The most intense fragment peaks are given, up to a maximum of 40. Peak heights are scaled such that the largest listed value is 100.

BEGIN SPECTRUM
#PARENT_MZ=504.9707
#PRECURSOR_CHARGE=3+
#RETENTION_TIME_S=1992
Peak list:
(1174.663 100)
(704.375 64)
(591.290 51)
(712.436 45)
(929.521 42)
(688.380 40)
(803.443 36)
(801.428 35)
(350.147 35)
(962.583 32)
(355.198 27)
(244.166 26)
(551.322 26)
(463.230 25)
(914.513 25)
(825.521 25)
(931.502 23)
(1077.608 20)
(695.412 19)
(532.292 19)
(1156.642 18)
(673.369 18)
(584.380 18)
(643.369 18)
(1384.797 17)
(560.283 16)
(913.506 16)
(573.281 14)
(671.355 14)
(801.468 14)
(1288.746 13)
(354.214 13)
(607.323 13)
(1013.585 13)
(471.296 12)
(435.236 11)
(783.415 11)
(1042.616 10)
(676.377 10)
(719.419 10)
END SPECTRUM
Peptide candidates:
* KPLPDHIQIVQPK (99%)
Modifications: none | Chemical formula: C70H117N19O18 | Error: +5.2 ppm | Cleavages seen: 9 of 12 | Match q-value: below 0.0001 | Observed mass: 1511.890 Da | Order taken from the database: P2-L3, V10-Q11, P12-K13
Peak annotations: {"y2": 244.166, "int PDH": 350.147, "y3-H2O": 354.214, "y3-NH3": 355.198, "int LPDH": 463.230, "y4": 471.296, "b5": 551.322, "int PLPDH": 560.283, "y5": 584.380, "int PDHIQ": 591.290, "b6-NH3": 671.355, "int PLPDHI": 673.369, "b6": 688.380, "y6-NH3": 695.412, "int PDHIQI": 704.375, "y6": 712.436, "b7": 801.468, "y7": 825.521, "b8": 929.521, "y8": 962.583, "b9": 1042.616, "y9": 1077.608, "y10-H2O": 1156.642, "y10": 1174.663, "y12": 1384.797}

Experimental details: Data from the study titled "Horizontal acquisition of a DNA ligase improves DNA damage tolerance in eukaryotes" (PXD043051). The sample was sourced from Adineta vaga. Sample conditions: material: whole animal soluble protein extract. For digestion, trypsin was used. Recorded on timsTOF Pro.